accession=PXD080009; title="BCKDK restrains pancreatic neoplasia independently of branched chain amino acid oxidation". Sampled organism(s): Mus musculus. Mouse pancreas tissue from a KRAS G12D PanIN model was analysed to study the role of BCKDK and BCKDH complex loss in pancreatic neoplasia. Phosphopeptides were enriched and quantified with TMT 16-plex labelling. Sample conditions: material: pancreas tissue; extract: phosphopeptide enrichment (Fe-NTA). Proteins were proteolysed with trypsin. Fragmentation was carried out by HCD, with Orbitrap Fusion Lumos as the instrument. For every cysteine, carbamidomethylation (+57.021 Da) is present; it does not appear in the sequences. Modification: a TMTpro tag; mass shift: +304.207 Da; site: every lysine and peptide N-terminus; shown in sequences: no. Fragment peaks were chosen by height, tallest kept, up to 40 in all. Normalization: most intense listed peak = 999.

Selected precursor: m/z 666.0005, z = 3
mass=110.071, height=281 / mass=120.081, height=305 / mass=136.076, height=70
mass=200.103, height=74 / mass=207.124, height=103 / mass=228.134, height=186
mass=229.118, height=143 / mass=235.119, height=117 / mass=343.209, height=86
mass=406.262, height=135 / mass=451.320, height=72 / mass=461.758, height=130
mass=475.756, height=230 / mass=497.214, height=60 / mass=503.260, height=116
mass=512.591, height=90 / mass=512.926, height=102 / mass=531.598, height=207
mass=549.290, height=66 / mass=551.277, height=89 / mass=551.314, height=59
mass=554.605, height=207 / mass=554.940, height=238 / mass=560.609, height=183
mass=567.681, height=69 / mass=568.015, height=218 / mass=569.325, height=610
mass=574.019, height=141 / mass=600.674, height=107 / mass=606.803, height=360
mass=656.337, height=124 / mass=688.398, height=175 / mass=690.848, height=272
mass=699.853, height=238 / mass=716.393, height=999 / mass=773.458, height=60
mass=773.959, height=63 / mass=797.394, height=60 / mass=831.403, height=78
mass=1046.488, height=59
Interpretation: TYFPHFDVSHGSAQV
ID confidence: confident, 99%
Other possibilities: none found
Mods: only the fixed ones
Monoisotopic mass: 1994.9811 Da
Matched intensity: 68%
Cleavages seen: 8 of 14
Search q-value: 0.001
Measured neutral mass: 1994.980 Da
Stretches of unproven order: P4-H5, H10-V15
What each peak is: {"110.071": "H immonium", "120.081": "F immonium", "136.076": "Y immonium", "200.103": "internal AQ", "207.124": "internal PH-CO", "228.134": "y2-H2O", "229.118": "y2-NH3", "235.119": "internal PH", "406.262": "b1", "475.756": "b5^2+", "497.214": "internal PHFD", "549.290": "b6^2+", "551.314": "b2-H2O", "569.325": "b2", "606.803": "b7^2+", "656.337": "b8^2+", "688.398": "a3", "690.848": "b9-H2O^2+", "699.853": "b9^2+", "716.393": "b3", "831.403": "b12-H2O^2+", "1046.488": "y10"}